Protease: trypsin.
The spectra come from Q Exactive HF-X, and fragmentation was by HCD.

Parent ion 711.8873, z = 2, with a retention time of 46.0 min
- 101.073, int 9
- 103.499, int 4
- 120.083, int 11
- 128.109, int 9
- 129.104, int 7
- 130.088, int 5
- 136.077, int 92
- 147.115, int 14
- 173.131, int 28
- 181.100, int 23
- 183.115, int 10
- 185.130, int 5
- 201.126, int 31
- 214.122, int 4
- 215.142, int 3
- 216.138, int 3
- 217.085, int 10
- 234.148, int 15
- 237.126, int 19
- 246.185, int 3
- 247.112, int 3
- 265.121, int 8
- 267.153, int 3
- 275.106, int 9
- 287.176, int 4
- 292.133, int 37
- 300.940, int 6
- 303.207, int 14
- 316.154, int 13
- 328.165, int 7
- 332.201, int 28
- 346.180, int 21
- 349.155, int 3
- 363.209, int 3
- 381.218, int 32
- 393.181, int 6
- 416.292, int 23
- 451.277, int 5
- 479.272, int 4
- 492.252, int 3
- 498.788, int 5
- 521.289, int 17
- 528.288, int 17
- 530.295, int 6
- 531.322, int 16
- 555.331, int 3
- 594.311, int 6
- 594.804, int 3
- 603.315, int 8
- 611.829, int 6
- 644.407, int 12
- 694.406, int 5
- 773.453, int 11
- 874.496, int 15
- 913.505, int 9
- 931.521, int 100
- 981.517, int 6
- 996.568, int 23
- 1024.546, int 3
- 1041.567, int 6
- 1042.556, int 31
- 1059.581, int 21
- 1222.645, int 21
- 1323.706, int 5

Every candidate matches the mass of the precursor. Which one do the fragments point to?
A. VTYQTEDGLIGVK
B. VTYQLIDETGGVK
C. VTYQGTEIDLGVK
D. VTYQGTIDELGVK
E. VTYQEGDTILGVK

Choice C (VTYQGTEIDLGVK).

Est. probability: 99%
Labelled peaks: 101.073 = Imm-Q | 129.104 = y1-H2O | 130.088 = y1-NH3 | 136.077 = Imm-Y | 147.115 = y1 | 173.131 = a2 | 183.115 = b2-H2O | 201.126 = b2 | 237.126 = int TY-CO | 246.185 = y2 | 247.112 = int TY-H2O | 265.121 = int TY | 292.133 = int YQ | 303.207 = y3 | 346.180 = b3-H2O | 349.155 = int YQG | 393.181 = int TYQ | 416.292 = y4 | 492.252 = b4 | 521.289 = y10-H2O^2 | 530.295 = y10^2 | 531.322 = y5 | 603.315 = y11-NH3^2 | 611.829 = y11^2 | 644.407 = y6 | 773.453 = y7 | 874.496 = y8 | 913.505 = y9-H2O | 931.521 = y9 | 1041.567 = y10-H2O | 1042.556 = y10-NH3 | 1059.581 = y10 | 1222.645 = y11 | 1323.706 = y12